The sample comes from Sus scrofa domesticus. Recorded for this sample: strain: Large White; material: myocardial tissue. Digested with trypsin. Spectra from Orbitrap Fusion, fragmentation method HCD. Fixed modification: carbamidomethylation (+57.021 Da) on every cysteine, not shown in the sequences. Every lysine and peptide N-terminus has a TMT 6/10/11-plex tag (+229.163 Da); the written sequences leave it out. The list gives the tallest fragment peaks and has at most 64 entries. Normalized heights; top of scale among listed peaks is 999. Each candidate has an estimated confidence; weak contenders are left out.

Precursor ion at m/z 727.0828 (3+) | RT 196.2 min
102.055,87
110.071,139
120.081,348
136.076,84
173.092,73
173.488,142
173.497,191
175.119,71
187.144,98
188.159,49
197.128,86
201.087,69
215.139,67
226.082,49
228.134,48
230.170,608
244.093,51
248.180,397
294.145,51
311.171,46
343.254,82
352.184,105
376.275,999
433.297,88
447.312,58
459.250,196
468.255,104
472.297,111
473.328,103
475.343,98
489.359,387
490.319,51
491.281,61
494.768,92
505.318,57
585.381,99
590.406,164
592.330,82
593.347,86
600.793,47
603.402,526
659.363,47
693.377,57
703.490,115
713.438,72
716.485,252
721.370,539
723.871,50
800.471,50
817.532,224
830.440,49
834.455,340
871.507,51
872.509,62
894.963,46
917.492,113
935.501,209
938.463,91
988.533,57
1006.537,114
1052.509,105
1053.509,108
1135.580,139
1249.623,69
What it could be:
1. FNTEITAENLTINLK | 0.99
Elemental formula: C92[13C]8H165N21[15N]2O30
Assigned peaks: 102.055 Imm-E, 120.081 Imm-F, 173.092 internal TA, 187.144 internal IT-CO, 197.128 internal IT-H2O, 201.087 internal AE, 215.139 internal IT, 226.082 internal EN-H2O, 228.134 internal NL, 230.170 tag ion, 244.093 internal EN, 376.275 y1, 489.359 y2, 491.281 b2, 592.330 b3, 603.402 y3, 693.377 a4, 716.485 y4, 721.370 b4, 817.532 y5, 834.455 b5, 917.492 b6-H2O, 935.501 b6, 988.533 b7-H2O, 1006.537 b7, 1135.580 b8, 1249.623 b9
Probably co-isolated: YTVETDNFSSVLTIK [z=3] - 590.406 y3, 593.347 b3, 703.490 y4, 938.463 b6, 1052.509 b7